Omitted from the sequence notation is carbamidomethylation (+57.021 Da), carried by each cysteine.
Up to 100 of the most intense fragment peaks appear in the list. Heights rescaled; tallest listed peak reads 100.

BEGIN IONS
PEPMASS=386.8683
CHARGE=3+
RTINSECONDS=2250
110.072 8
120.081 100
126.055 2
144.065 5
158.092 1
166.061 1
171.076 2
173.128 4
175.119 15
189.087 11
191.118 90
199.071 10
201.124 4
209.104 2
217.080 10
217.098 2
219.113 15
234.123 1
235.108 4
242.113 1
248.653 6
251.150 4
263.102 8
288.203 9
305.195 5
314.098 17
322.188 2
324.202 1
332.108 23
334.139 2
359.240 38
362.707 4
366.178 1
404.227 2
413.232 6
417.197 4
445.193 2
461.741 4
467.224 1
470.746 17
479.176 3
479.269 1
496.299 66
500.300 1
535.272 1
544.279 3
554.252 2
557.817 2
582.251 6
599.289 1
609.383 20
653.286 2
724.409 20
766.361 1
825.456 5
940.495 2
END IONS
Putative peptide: AFDTDIHALR, 99%
Mods: none
Share of listed intensity explained: 92%
Protein's organism: Homo sapiens
Observed mass: 1157.583 Da
Ion assignments: 175.119 [y1] | 288.203 [y2] | 359.240 [y3] | 496.299 [y4] | 248.653 [y4^2] | 609.383 [y5] | 305.195 [y5^2] | 724.409 [y6] | 362.707 [y6^2] | 825.456 [y7] | 413.232 [y7^2] | 470.746 [y8^2] | 544.279 [y9^2] | 219.113 [b2] | 334.139 [b3] | 158.092 [y1-NH3] | 479.269 [y4-NH3] | 404.227 [y7-H2O^2] | 461.741 [y8-H2O^2] | 535.272 [y9-H2O^2] | 191.118 [a2] | 189.087 [int. DT-CO] | 199.071 [int. DT-H2O] | 209.104 [int. HA] | 217.080 [int. DT] | 235.108 [int. FD-CO] | 251.150 [int. IH] | 263.102 [int. FD] | 314.098 [int. DTD-H2O] | 322.188 [int. IHA] | 332.108 [int. DTD] | 366.178 [int. DIH] | 445.193 [int. DTDI] | 467.224 [int. TDIH] | 479.176 [int. FDTD] | 110.072 [immonium H] | 120.081 [immonium F]

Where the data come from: The biological source of the sample is Homo sapiens. The peptides result from digestion with trypsin. Fragment ions were generated by HCD.